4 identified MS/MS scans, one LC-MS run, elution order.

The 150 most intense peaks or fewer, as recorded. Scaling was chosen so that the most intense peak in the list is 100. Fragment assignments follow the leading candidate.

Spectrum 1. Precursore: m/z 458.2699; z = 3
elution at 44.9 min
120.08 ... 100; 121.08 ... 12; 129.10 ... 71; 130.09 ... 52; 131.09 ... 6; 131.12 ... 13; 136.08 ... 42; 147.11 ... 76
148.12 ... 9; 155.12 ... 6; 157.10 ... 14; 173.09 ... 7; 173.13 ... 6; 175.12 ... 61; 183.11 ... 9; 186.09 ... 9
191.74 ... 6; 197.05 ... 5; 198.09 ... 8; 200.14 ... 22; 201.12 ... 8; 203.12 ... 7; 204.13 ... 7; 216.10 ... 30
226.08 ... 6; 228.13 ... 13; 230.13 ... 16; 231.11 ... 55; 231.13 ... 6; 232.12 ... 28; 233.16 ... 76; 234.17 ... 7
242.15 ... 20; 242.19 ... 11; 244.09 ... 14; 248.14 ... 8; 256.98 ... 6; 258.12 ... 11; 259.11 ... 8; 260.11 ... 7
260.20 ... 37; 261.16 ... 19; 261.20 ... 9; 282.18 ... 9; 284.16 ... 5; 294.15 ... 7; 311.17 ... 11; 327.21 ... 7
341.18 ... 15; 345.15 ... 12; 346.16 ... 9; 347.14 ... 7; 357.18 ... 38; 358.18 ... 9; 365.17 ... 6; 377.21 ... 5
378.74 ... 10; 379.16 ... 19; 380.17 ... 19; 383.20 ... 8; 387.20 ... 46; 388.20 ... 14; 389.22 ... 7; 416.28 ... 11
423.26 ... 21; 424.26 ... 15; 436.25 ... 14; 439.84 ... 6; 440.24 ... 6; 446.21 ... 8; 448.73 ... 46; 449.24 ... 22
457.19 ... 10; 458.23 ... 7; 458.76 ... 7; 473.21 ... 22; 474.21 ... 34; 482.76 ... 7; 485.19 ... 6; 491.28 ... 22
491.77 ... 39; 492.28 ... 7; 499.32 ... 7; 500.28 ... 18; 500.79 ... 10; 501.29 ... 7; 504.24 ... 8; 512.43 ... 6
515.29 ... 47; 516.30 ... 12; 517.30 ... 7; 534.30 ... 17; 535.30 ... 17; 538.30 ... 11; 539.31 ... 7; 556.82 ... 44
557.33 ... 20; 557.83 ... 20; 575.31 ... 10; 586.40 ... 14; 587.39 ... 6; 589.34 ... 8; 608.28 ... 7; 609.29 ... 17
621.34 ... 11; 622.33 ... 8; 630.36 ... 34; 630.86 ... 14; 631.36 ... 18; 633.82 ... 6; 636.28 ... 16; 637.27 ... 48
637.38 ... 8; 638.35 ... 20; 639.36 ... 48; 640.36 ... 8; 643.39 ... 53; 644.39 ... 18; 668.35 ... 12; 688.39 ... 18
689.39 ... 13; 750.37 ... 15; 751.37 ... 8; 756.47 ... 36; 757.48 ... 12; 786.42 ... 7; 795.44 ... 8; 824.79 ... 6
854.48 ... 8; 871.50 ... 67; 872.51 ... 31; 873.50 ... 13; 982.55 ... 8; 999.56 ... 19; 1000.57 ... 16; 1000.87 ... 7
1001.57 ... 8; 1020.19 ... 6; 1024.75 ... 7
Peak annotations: 175.12 = y(1); 387.20 = y(3); 515.29 = y(4); 643.39 = y(5); 756.47 = y(6); 378.74 = y(6)^2; 871.50 = y(7); 436.25 = y(7)^2; 999.56 = y(8); 500.28 = y(8)^2; 556.82 = y(9)^2; 630.36 = y(10)^2; 261.16 = b(2); 854.48 = y(7)-NH3; 491.28 = y(8)-H2O^2; 491.77 = y(8)-NH3^2; 233.16 = a(2); 341.18 = internal-KPD; 357.18 = internal-LQD; 389.22 = internal-FLQ; 120.08 = imm F; 121.08 = imm F M+1; 234.17 = a(2) M+1; 358.18 = internal-LQD M+1; 388.20 = y(3) M+1; 500.79 = y(8)^2 M+1; 501.29 = y(8)^2 M+2; 516.30 = y(4) M+1; 517.30 = y(4) M+2; 557.33 = y(9)^2 M+1; 557.83 = y(9)^2 M+2; 630.86 = y(10)^2 M+1; 631.36 = y(10)^2 M+2; 644.39 = y(5) M+1; 757.48 = y(6) M+1; 872.51 = y(7) M+1; 873.50 = y(7) M+2
Peptide call: IFLQDIKKPDR
Estimated confidence: very strong, 99%
Modified residues: none | Molecular formula: C63H105N17O17

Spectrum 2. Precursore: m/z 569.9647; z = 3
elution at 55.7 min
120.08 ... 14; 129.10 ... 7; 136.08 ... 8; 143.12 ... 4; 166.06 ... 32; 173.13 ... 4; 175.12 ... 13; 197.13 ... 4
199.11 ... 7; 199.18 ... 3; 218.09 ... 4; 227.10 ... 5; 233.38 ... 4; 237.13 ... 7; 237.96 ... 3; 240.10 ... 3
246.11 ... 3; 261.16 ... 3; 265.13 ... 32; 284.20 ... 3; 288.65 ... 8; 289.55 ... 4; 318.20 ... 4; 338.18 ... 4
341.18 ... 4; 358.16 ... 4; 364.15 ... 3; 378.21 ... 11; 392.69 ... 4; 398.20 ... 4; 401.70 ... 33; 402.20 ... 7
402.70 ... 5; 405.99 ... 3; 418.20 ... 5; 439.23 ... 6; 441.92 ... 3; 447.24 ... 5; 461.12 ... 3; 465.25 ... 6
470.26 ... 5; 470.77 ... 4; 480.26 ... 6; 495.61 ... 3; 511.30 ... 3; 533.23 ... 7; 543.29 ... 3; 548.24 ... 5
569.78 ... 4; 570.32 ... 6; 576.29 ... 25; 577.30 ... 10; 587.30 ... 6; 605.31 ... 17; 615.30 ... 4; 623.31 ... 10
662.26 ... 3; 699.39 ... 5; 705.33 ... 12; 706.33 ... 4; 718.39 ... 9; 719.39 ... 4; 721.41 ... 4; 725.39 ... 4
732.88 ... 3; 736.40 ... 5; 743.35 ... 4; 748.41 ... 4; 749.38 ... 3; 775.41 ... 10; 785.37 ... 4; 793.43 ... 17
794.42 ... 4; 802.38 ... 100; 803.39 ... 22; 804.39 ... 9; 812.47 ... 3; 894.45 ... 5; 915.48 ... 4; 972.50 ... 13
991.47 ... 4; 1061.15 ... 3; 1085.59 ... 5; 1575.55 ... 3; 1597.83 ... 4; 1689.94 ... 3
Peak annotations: 447.24 = y(4); 576.29 = y(5); 705.33 = y(6); 802.38 = y(7); 972.50 = y(9); 1085.59 = y(10); 623.31 = b(5); 736.40 = b(6); 605.31 = b(5)-H2O; 718.39 = b(6)-H2O; 284.20 = internal-LVA; 706.33 = y(6) M+1; 719.39 = b(6)-H2O M+1; 803.39 = y(7) M+1; 804.39 = y(7) M+2
Peptide call: DEKLHLVAPEELLSD
Estimated confidence: strong, 90%
Modified residues: none | Molecular formula: C75H122N18O27

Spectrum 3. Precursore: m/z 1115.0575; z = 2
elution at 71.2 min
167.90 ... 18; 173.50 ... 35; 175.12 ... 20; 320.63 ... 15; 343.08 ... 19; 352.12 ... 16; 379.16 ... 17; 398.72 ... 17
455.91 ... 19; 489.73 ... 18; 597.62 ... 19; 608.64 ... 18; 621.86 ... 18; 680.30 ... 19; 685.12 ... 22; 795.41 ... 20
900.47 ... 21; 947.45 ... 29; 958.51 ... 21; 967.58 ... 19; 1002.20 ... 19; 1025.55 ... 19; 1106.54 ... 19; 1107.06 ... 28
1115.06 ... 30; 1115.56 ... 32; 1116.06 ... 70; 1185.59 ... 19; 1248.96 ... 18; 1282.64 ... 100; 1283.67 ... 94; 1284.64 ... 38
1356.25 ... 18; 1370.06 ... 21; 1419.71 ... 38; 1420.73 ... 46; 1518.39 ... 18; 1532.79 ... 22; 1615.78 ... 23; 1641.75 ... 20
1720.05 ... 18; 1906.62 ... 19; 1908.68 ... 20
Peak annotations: 175.12 = y(1); 795.41 = y(7); 1185.59 = y(11); 1282.64 = y(12); 1419.71 = y(13); 1532.79 = y(14); 900.47 = y(17)^2; 947.45 = b(9); 680.30 = b(7)-NH3; 1106.54 = parent-NH3^2
Peptide call: EADNPGILHPFGSVPFGYGVR
Estimated confidence: strong, 90%
Modified residues: none | Molecular formula: C103H149N27O29

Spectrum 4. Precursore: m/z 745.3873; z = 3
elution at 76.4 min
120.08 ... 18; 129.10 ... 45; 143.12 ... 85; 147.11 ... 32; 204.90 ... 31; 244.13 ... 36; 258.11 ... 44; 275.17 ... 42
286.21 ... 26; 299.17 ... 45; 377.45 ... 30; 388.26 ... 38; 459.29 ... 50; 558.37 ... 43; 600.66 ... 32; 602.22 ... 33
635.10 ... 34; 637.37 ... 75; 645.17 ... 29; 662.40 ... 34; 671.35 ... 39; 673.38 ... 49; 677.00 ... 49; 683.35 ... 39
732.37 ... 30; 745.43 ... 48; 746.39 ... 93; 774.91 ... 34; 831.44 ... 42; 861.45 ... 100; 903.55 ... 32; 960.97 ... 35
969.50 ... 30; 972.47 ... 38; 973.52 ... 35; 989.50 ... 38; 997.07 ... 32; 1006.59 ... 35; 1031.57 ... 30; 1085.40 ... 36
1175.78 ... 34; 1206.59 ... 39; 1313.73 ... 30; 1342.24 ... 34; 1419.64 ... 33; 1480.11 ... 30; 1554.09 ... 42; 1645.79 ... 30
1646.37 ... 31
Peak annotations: 147.11 = y(1); 275.17 = y(2); 388.26 = y(3); 459.29 = y(4); 558.37 = y(5); 673.38 = y(6); 861.45 = y(8); 989.50 = y(9); 299.17 = b(3); 129.10 = y(1)-H2O; 972.47 = y(9)-NH3; 671.35 = b(6)-NH3; 143.12 = a(2); 120.08 = imm F
Peptide call: GIQEFLDKVSQQGMDVALQK
Estimated confidence: strong, 90%
Modified residues: none | Molecular formula: C97H160N26O32S

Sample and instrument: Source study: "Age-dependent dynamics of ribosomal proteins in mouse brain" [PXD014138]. Derived from Mus musculus. The study examines how ribosomal protein composition changes with age in mouse brain tissues (cerebellum, hippocampus, cortex) compared with liver. Monosomes and polysomes were isolated at juvenile, young adult and mature adult ages and their proteins quantified by LC-MS/MS. Only one run is present, which appears to be a spectral library acquisition. Sample details: strain: CD-1 IGS. Peptides were produced with trypsin as the protease. Run on Orbitrap Fusion.